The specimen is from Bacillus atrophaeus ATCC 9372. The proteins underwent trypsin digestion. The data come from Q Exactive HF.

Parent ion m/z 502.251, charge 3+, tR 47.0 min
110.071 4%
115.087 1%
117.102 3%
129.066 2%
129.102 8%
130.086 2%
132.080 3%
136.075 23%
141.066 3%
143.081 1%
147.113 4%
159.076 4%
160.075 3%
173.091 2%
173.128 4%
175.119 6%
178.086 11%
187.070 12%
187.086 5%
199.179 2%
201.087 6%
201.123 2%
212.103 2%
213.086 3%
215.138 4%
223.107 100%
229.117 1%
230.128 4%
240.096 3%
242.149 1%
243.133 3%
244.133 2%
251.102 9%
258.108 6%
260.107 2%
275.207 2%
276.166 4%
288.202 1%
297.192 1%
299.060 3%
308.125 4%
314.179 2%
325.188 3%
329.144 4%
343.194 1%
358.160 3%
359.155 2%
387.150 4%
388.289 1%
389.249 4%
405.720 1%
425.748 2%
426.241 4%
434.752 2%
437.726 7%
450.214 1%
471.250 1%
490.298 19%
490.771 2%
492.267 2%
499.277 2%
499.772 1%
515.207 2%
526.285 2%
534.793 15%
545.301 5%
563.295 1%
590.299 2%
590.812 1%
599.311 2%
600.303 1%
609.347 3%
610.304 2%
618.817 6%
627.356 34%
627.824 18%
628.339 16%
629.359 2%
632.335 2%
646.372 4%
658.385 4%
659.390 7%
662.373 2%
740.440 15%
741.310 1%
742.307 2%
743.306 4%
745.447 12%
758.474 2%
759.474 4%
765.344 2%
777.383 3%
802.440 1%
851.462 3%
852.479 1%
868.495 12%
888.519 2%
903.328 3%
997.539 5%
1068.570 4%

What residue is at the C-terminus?
Residue: arginine (R).

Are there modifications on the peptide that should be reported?
No, none.

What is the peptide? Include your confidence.
* SYGEAEQIHTITR, probability 99%

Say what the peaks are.
110.071 (imm(H)), 136.075 (imm(Y)), 159.076 (GE-CO internal), 173.091 (EA-CO internal), 175.119 (y1), 187.070 (GE internal), 201.087 (EA internal), 215.138 (TI internal), 223.107 (a2), 240.096 (EQ-H2O internal), 242.149 (QI internal), 251.102 (b2), 258.108 (EQ internal), 276.166 (y2), 308.125 (b3), 314.179 (y5++), 329.144 (AEQ internal), 387.150 (GEAE internal), 389.249 (y3), 425.748 (y7-H2O++), 426.241 (y7-NH3++), 434.752 (y7++), 490.298 (y4), 499.277 (y8++), 526.285 (y9-NH3++), 534.793 (y9++), 599.311 (y10++), 609.347 (y5-H2O), 618.817 (y11-H2O++), 627.356 (y5), 627.824 (y11++), 740.440 (y6), 851.462 (y7-NH3), 868.495 (y7), 997.539 (y8), 1068.570 (y9)

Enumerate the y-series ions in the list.
y1, y2, y3, y4, y5, y6, y7, y8, y9, y10 and y11.

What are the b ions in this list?
b2 and b3.

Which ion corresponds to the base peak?
m/z 223.107 is due to a2, that is, the first 2 residues (SY), charge 1+, minus CO.

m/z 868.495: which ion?
Peak at m/z 868.495, assigned y7: the last 7 residues (QIHTITR), charge 1+.